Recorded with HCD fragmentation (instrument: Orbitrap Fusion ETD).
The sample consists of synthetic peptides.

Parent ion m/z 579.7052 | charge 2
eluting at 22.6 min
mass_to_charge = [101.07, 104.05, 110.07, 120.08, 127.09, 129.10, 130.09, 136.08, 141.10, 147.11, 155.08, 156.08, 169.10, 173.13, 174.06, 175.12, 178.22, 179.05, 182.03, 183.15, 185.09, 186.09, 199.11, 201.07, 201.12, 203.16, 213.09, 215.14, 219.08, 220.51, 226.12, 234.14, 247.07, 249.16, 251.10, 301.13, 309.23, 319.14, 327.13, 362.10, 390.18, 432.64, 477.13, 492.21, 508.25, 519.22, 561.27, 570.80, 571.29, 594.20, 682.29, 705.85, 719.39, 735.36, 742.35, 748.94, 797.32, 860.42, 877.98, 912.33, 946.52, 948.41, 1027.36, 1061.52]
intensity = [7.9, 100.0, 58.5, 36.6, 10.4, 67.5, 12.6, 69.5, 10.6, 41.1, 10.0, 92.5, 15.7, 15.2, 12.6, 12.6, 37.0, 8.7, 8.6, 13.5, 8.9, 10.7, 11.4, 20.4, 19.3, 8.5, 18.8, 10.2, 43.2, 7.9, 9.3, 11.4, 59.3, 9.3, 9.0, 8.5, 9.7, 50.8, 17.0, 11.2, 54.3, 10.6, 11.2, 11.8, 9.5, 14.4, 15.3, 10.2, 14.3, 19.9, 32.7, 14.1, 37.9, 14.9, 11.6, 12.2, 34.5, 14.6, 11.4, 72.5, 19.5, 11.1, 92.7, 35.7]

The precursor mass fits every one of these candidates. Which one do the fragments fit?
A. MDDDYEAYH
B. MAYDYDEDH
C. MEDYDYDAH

A, MDDDYEAYH.

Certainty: firm, 99%
Explained peaks: imm. M 104.05 | imm. H 110.07 | imm. Y 136.08 | y1 156.08 | a2 219.08 | b2 247.07 | y4-H2O(2+) 251.10 | y2-H2O 301.13 | y2 319.14 | b3 362.10 | y3 390.18 | b4 477.13 | y4 519.22 | y5 682.29 | y6 797.32 | y7 912.33 | y8 1027.36